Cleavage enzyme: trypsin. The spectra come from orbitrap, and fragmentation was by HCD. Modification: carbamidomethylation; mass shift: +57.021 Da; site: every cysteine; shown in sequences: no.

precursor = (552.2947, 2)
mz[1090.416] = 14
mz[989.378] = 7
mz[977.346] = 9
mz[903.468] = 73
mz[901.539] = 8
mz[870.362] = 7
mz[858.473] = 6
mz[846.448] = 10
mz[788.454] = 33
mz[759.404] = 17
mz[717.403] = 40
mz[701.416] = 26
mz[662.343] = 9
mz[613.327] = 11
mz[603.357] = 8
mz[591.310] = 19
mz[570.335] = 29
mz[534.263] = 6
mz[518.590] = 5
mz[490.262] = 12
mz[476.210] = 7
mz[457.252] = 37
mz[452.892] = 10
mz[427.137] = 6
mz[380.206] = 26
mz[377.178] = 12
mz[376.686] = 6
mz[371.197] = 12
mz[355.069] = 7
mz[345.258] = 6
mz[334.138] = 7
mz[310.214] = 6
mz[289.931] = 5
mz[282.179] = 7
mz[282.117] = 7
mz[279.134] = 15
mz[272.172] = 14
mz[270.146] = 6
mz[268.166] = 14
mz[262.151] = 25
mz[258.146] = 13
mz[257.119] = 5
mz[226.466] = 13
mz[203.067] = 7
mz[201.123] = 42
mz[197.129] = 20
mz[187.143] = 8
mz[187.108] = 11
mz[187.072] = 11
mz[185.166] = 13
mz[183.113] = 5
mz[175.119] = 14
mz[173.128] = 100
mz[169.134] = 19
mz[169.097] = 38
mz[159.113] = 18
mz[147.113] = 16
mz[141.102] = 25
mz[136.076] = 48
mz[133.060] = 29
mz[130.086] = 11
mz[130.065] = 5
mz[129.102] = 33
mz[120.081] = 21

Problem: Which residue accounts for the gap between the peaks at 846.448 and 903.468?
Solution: Here the gap is 57.020, a match for glycine (G) with its residue mass of 57.021.

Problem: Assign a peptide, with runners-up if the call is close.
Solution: SLGEFIGQPR
Reliability: 0.99

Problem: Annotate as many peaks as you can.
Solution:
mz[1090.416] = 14 unknown
mz[989.378] = 7 unknown
mz[977.346] = 9 unknown
mz[903.468] = 73 y8
mz[901.539] = 8 unknown
mz[870.362] = 7 unknown
mz[858.473] = 6 unknown
mz[846.448] = 10 y7
mz[788.454] = 33 unknown
mz[759.404] = 17 unknown
mz[717.403] = 40 y6
mz[701.416] = 26 unknown
mz[662.343] = 9 unknown
mz[613.327] = 11 unknown
mz[603.357] = 8 unknown
mz[591.310] = 19 unknown
mz[570.335] = 29 y5
mz[534.263] = 6 b5
mz[518.590] = 5 unknown
mz[490.262] = 12 unknown
mz[476.210] = 7 unknown
mz[457.252] = 37 y4
mz[452.892] = 10 unknown
mz[427.137] = 6 unknown
mz[380.206] = 26 unknown
mz[377.178] = 12 unknown
mz[376.686] = 6 unknown
mz[371.197] = 12 unknown
mz[355.069] = 7 unknown
mz[345.258] = 6 unknown
mz[334.138] = 7 int(GEF)
mz[310.214] = 6 unknown
mz[289.931] = 5 unknown
mz[282.179] = 7 unknown
mz[282.117] = 7 unknown
mz[279.134] = 15 unknown
mz[272.172] = 14 y2
mz[270.146] = 6 unknown
mz[268.166] = 14 unknown
mz[262.151] = 25 unknown
mz[258.146] = 13 b3
mz[257.119] = 5 unknown
mz[226.466] = 13 unknown
mz[203.067] = 7 unknown
mz[201.123] = 42 b2
mz[197.129] = 20 unknown
mz[187.143] = 8 unknown
mz[187.108] = 11 unknown
mz[187.072] = 11 unknown
mz[185.166] = 13 unknown
mz[183.113] = 5 b2-18
mz[175.119] = 14 y1
mz[173.128] = 100 a2
mz[169.134] = 19 unknown
mz[169.097] = 38 unknown
mz[159.113] = 18 unknown
mz[147.113] = 16 unknown
mz[141.102] = 25 unknown
mz[136.076] = 48 unknown
mz[133.060] = 29 unknown
mz[130.086] = 11 unknown
mz[130.065] = 5 unknown
mz[129.102] = 33 unknown
mz[120.081] = 21 Imm-F

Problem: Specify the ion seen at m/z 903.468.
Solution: The peak at m/z 903.468 is assigned to y8, which represents the last 8 residues (GEFIGQPR), charge 1+.

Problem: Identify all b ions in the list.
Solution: b2, b3 and b5.

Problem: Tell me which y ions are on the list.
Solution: y1, y2, y4, y5, y6, y7 and y8.

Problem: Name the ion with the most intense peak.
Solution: Assignment for m/z 173.128: a2, i.e. the first 2 residues (SL), charge 1+, minus CO.